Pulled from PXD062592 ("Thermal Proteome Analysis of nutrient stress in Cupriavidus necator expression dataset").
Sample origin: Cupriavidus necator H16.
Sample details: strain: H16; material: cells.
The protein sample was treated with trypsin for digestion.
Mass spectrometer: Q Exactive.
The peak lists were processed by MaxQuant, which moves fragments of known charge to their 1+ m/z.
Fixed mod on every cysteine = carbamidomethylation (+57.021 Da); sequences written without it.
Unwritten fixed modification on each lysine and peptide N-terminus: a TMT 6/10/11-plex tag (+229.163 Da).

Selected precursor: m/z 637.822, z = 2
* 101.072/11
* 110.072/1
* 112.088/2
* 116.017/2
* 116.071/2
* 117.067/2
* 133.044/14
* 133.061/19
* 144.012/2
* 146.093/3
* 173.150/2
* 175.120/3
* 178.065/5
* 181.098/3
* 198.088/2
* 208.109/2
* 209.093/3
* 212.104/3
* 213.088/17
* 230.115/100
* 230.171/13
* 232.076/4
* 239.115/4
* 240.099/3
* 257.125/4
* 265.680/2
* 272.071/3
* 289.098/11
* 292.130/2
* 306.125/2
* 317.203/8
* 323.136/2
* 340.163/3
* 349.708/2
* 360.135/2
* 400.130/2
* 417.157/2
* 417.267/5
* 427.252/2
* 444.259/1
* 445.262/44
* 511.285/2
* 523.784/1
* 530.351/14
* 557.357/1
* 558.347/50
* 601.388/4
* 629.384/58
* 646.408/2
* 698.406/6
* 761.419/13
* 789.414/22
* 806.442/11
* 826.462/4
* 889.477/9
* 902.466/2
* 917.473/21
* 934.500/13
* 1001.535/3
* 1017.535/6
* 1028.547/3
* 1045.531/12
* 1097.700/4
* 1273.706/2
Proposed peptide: SQIACQQPN, 0.99
Modified residues: only the fixed ones
Molecular formula: C49[13C]4H88N15[15N]O18S
Calculated mass: 1273.6288 Da
Intensity explained: 81%
Taxon: Cupriavidus necator
Observed mass: 1273.629 Da
Peptide ends: one end was not made by the enzyme
Stretches of unproven order: none
Assignments: 101.07 imm(Q) | 133.04 imm(C(cam)) | 133.06 y1+ | 212.10 y2-H2O+ | 213.09 y2-NH3+ | 230.12 y2+ | 230.17 intact tag | 232.08 int AC | 257.13 int QQ | 289.10 int CQ | 317.20 b1+ | 340.16 y3-H2O+ | 360.14 int ACQ | 417.16 int CQQ | 417.27 a2+ | 427.25 b2-H2O+ | 445.26 b2+ | 530.35 a3+ | 558.35 b3+ | 601.39 a4+ | 629.38 b4+ | 761.42 a5+ | 789.41 b5+ | 889.48 a6+ | 917.47 b6+ | 1017.54 a7+ | 1045.53 b7+